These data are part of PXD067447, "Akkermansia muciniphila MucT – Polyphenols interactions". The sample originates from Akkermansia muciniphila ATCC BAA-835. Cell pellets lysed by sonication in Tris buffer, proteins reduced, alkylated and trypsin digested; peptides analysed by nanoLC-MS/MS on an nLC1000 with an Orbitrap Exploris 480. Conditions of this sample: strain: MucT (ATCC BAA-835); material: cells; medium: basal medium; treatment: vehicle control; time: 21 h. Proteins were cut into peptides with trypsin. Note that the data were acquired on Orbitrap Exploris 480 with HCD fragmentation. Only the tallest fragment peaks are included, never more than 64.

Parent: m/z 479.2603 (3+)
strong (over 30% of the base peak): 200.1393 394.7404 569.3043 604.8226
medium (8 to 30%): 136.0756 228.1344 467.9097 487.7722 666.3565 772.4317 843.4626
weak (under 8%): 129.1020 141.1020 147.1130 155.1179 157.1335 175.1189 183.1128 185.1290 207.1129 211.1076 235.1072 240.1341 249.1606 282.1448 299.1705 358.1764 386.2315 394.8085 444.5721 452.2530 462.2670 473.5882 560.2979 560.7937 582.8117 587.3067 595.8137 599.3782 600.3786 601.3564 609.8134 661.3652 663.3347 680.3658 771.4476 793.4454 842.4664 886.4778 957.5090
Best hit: NLAYADGLRVSTR
Probability correct: 99%
Chemical formula: C61H102N20O20; Monoisotopic mass: 1434.7579 Da; Bonds covered: 8 of 12; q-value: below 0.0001; Protein match: Uncharacterized protein (Amuc_1656, B2UM31); Residues: 168-180; Residues the ladder does not order: G7-R9, V10-T12
Fragment assignments: 136.0756 immonium Y | 157.1335 internal LA-CO | 175.1189 y1 | 185.1290 internal LA | 200.1393 a2 | 207.1129 internal AY-CO | 211.1076 b2-NH3 | 228.1344 b2 | 235.1072 internal AY | 282.1448 b3-NH3 | 299.1705 b3 | 386.2315 y7-NH3++ | 394.7404 y7++ | 452.2530 y8++ | 462.2670 y4 | 473.5882 prec-NH3+++ | 487.7722 y9++ | 560.2979 y10-H2O++ | 560.7937 y10-NH3++ | 569.3043 y10++ | 595.8137 y11-H2O++ | 604.8226 y11++ | 661.3652 y12++ | 771.4476 y7-NH3 | 886.4778 y8-NH3 | 957.5090 y9-NH3